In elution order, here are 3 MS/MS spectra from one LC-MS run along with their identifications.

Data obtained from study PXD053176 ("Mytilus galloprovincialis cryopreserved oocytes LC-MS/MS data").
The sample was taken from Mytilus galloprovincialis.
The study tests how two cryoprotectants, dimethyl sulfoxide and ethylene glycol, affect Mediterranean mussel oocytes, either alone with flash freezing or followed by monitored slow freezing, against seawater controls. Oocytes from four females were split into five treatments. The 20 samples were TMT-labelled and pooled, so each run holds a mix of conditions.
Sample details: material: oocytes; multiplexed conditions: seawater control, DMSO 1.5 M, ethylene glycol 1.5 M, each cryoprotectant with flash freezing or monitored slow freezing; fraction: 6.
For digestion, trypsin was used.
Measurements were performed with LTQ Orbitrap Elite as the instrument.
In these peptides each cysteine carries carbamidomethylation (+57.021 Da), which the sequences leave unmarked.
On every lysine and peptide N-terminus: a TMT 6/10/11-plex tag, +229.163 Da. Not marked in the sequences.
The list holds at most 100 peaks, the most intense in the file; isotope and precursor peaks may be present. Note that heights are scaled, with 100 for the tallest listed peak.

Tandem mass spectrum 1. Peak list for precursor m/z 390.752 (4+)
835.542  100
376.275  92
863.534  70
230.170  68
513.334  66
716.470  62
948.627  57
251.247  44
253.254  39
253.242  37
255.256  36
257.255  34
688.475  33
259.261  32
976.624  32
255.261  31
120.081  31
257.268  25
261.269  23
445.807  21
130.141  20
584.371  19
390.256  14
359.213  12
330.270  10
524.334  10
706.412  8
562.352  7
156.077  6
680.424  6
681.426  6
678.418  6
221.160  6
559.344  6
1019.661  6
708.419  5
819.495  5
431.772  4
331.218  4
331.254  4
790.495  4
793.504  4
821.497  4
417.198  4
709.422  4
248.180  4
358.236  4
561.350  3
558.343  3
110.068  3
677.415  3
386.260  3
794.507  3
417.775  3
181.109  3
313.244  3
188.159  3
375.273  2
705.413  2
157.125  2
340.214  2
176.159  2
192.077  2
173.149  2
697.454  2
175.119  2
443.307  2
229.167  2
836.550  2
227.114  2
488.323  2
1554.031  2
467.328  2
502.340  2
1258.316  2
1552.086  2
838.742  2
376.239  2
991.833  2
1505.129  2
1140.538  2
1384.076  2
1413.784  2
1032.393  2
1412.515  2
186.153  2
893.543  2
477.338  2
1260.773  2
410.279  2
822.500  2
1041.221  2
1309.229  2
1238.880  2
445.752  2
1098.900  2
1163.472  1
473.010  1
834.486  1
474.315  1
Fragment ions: 120.081 immonium F | 130.141 reporter | 175.119 y4^4 | 230.170 cleaved tag | 331.218 a1 | 359.213 b1 | 376.275 y1 | 513.334 y2 | 524.334 b5^2 | 584.371 y3 | 680.424 y4-17 | 688.475 a2 | 697.454 y4 | 716.470 b2 | 835.542 a3 | 836.550 a3 iso1 | 863.534 b3 | 948.627 a4 | 976.624 b4
Top candidate: EKFIAHK
Conf.: 99%
Lower-ranked matches: -
Cleavages seen: 6 of 6
Protein: Uncharacterized protein (MGAL_10B016888, A0A8B6EW25)
Residues: 95-101

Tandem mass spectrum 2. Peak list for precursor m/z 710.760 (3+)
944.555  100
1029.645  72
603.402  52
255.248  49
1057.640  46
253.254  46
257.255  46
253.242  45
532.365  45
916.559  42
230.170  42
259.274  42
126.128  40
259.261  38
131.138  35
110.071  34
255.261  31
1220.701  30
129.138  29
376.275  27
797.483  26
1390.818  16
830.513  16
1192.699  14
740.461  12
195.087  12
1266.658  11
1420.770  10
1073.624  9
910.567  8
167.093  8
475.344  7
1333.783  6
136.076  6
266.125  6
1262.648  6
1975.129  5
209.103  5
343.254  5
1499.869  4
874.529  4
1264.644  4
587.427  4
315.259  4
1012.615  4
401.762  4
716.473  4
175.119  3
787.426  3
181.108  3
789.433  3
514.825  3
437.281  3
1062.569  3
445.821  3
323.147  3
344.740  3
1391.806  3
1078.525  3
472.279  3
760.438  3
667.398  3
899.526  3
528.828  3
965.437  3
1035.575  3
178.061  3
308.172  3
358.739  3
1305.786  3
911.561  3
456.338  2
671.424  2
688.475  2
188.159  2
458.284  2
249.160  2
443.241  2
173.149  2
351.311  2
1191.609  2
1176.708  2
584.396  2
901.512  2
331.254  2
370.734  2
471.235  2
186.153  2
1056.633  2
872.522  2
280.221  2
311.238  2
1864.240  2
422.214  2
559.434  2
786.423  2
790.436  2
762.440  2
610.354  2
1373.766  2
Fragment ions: 110.071 immonium H | 126.128 reporter | 129.138 reporter | 131.138 reporter | 136.076 immonium Y | 167.093 int. GH-28 | 181.108 int. HA-28 | 195.087 int. GH | 209.103 int. HA | 230.170 cleaved tag | 266.125 int. GHA | 308.172 int. LGH | 323.147 int. GHAG | 358.739 b2^2 | 370.734 y5^2 | 376.275 y1 | 471.235 int. YLGH | 475.344 y2 | 532.365 y3 | 559.434 a1 | 587.427 b1 | 603.402 y4 | 667.398 b7^2 | 688.475 a2 | 716.473 b2 | 740.461 y5 | 797.483 y6 | 830.513 b3 | 910.567 y7 | 916.559 a4 | 944.555 b4 | 1029.645 a5 | 1057.640 b5 | 1073.624 y8 | 1220.701 b6 | 1305.786 a7 | 1333.783 b7 | 1390.818 b8
Top candidate: KENNIYLGHAGVK
Conf.: 99%
Lower-ranked matches: -
Cleavages seen: 12 of 12

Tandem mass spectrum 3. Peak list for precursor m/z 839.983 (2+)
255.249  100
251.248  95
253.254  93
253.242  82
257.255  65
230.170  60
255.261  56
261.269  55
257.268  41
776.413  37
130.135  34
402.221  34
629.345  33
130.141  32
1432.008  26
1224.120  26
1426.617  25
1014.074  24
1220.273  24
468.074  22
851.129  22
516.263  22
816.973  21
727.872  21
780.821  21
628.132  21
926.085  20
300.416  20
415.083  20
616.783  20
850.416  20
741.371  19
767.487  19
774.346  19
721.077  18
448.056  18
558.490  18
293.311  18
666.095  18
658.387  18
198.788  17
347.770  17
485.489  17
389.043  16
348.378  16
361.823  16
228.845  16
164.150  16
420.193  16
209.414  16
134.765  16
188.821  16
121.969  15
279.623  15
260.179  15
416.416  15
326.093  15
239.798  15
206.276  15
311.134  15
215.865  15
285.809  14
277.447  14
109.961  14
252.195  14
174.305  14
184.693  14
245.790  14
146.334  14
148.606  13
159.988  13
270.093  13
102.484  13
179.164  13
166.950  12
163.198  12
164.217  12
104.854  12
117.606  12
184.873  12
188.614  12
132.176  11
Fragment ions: 130.135 reporter | 130.141 reporter | 230.170 cleaved tag | 402.221 b2 | 516.263 b3 | 629.345 b4 | 776.413 b5
Top candidate: GDNLFIWDIK
Conf.: 90%
Lower-ranked matches: -
Cleavages seen: 4 of 9
Protein: UBC core domain-containing protein (MGAL_10B035011, A0A8B6FGE9)
Residues: 197-206